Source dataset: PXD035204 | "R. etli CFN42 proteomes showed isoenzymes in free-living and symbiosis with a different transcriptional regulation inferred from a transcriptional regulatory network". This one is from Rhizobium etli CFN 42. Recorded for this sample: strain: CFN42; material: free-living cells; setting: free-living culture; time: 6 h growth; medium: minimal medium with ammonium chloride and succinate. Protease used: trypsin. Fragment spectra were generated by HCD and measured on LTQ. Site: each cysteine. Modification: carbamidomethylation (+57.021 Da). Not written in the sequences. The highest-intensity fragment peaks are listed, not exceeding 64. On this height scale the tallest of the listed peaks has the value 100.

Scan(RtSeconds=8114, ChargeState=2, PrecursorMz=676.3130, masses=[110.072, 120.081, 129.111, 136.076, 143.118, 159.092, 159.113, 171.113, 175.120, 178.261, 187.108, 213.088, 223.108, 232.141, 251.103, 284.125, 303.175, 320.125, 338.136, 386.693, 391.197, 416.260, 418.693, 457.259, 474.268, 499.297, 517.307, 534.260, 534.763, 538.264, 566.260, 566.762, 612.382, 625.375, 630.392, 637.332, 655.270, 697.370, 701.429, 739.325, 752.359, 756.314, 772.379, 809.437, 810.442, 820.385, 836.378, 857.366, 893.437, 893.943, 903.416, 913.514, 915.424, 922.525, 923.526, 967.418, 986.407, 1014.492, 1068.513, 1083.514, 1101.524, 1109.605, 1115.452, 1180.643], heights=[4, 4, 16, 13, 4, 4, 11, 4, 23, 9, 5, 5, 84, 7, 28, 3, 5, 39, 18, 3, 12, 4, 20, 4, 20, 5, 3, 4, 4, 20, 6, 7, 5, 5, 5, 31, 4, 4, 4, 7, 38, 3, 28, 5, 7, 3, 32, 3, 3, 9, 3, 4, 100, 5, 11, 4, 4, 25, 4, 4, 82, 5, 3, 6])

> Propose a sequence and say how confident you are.
SYSVYDVFTDR (prob. 99%)

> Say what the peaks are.
175.12 = y1, 391.20 = y3, 538.26 = y4, 637.33 = y5, 752.36 = y6, 915.42 = y7, 1014.49 = y8, 1101.52 = y9, 251.10 = b2, 338.14 = b3, 1083.51 = y9-18, 320.13 = b3-18, 223.11 = a2, 159.11 = internal SV-28, 187.11 = internal SV, 120.08 = F immonium, 136.08 = Y immonium

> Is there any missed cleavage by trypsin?
There are none.